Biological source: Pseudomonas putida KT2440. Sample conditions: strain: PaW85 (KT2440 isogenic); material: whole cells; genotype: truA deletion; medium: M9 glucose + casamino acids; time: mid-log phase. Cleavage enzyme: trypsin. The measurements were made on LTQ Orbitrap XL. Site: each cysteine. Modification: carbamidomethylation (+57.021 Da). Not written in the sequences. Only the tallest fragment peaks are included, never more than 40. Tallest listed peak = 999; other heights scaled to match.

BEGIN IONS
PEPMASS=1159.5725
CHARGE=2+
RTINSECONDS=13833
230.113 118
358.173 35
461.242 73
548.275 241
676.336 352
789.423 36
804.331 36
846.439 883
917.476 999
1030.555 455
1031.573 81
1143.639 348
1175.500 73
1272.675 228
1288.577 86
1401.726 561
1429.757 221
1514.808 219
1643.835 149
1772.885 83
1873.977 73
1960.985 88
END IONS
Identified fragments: 230.11 -> b2, 358.17 -> b3, 461.24 -> y4, 548.28 -> y5, 676.34 -> y6, 789.42 -> y7, 804.33 -> b7, 846.44 -> y8, 917.48 -> y9, 1030.56 -> y10, 1143.64 -> y11, 1175.50 -> b10, 1272.68 -> y12, 1288.58 -> b11, 1401.73 -> y13, 1514.81 -> y14, 1643.84 -> y15, 1772.89 -> y16, 1873.98 -> y17, 1960.99 -> y18
Suggested sequence: TQQSTEEIEELIAGLQSGTQR, probability 99%
Mods: none | Formula: C95H160N28O39 | Calculated mass: 2317.1397 Da | Bonds covered: 16 of 20 | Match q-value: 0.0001 | Source protein: Methyl-accepting chemotaxis protein McpQ (mcpQ, Q88D09) | Neutral mass: 2317.130 Da